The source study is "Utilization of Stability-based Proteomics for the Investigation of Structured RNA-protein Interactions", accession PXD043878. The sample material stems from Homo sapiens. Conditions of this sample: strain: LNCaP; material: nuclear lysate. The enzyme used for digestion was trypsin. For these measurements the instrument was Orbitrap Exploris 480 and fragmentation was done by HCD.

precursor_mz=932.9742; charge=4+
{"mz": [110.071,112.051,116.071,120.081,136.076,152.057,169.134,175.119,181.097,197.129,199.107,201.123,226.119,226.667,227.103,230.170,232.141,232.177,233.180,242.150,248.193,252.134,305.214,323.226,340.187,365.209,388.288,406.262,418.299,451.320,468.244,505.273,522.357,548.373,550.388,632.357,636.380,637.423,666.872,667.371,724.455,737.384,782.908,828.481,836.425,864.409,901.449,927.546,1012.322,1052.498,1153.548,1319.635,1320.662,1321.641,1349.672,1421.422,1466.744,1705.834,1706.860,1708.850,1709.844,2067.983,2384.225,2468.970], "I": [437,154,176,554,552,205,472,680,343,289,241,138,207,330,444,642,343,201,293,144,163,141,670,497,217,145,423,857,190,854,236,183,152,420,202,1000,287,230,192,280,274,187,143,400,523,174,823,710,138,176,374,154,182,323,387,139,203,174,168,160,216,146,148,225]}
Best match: (tmtpro)-TPEPVVPTAPELQPSTSTDQPVTSEPTYQATR
ID confidence: fairly high, 90%
Molecular formula: C156[13C]7H259N39[15N]2O58
Precursor mass error: -2.0 ppm
Matched intensity: 33%
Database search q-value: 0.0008
Precursor neutral mass: 3727.868 Da
Interpreted peaks: {"175.119": "y1+", "836.425": "y7+", "1052.498": "y9+", "1153.548": "y10+", "1349.672": "y12+", "406.262": "b1+", "632.357": "b3+", "828.481": "b5+", "927.546": "b6+", "340.187": "internal-PEL", "468.244": "internal-PELQ", "136.076": "imm(Y)", "305.214": "whole tag"}